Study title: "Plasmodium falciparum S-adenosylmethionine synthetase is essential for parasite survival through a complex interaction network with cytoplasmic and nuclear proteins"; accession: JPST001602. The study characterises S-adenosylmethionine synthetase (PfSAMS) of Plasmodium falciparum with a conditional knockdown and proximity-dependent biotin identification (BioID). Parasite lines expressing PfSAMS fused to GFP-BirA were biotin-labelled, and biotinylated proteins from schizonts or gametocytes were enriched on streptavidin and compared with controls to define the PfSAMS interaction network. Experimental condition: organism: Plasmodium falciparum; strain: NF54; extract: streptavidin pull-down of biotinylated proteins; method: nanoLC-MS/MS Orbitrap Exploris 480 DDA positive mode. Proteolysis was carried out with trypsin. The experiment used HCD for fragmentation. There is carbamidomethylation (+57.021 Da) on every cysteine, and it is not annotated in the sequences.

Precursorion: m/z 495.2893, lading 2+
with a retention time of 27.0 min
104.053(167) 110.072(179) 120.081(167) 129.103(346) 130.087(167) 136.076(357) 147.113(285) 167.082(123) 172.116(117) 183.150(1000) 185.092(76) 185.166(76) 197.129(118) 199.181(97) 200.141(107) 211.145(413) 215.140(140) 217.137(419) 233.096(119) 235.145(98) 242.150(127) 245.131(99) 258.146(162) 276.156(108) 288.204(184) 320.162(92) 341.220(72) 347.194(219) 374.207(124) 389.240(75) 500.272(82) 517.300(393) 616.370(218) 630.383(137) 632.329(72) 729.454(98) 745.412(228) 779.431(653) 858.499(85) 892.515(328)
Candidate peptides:
#1 PLYVGLAEK: 99%
Theoretical neutral mass: 988.5593 Da
Intensity explained: 63%
Bonds covered: 7 of 8
Measured neutral mass: 988.564 Da
Order not shown by the fragments: G5-L6
Identified fragments: 129.103 y1-H2O; 130.087 y1-NH3; 136.076 imm(Y); 147.113 y1; 183.150 a2; 211.145 b2; 242.150 int(GLA); 258.146 y2-H2O; 276.156 y2; 320.162 int(YVG); 341.220 int(VGLA); 347.194 y3; 374.207 b3; 500.272 y5-NH3; 517.300 y5; 616.370 y6; 779.431 y7; 892.515 y8